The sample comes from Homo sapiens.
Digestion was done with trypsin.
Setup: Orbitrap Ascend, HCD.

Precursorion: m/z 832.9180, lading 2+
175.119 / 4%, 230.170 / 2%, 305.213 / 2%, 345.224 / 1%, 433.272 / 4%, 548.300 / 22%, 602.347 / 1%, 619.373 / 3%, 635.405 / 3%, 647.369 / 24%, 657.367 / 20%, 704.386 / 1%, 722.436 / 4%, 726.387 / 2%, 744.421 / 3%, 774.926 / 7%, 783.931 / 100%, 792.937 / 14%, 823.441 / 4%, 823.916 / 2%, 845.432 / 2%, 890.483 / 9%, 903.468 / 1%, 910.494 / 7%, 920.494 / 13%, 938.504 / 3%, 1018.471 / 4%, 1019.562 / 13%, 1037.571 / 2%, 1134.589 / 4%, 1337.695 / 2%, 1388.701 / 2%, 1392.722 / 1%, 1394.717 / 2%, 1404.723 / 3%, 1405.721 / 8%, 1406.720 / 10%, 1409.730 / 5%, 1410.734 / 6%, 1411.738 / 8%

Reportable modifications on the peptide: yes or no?
Yes, this peptide has a TMTpro tag on the N-terminus and phosphorylation on S6.

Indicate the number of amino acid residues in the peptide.
It contains 12 residues.

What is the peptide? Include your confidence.
[TMTpro]-QDVPPS[Phospho]PSQVAR - firm

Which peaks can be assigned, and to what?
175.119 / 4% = y1, 230.170 / 2% = ?, 305.213 / 2% = cleaved tag, 345.224 / 1% = y3, 433.272 / 4% = b1, 548.300 / 22% = b2, 602.347 / 1% = ?, 619.373 / 3% = a3, 635.405 / 3% = ?, 647.369 / 24% = b3, 657.367 / 20% = y6, 704.386 / 1% = ?, 722.436 / 4% = ?, 726.387 / 2% = y7-H3PO4, 744.421 / 3% = b4, 774.926 / 7% = ?, 783.931 / 100% = parent-H3PO4++, 792.937 / 14% = ?, 823.441 / 4% = y8-H3PO4, 823.916 / 2% = parent-H2O++, 845.432 / 2% = ?, 890.483 / 9% = ?, 903.468 / 1% = ?, 910.494 / 7% = b6-H3PO4, 920.494 / 13% = y9-H3PO4, 938.504 / 3% = ?, 1018.471 / 4% = y9, 1019.562 / 13% = y10-H3PO4, 1037.571 / 2% = ?, 1134.589 / 4% = y11-H3PO4, 1337.695 / 2% = ?, 1388.701 / 2% = ?, 1392.722 / 1% = ?, 1394.717 / 2% = ?, 1404.723 / 3% = ?, 1405.721 / 8% = ?, 1406.720 / 10% = ?, 1409.730 / 5% = ?, 1410.734 / 6% = ?, 1411.738 / 8% = ?

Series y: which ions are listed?
y1, y3, y6 and y9.

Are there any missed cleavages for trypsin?
No.

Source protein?
Partitioning defective 3 homolog (PARD3, Q8TEW0), residues 1330 to 1341.

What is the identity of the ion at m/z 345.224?
m/z 345.224, ion y3, the last 3 residues (VAR), charge 1+.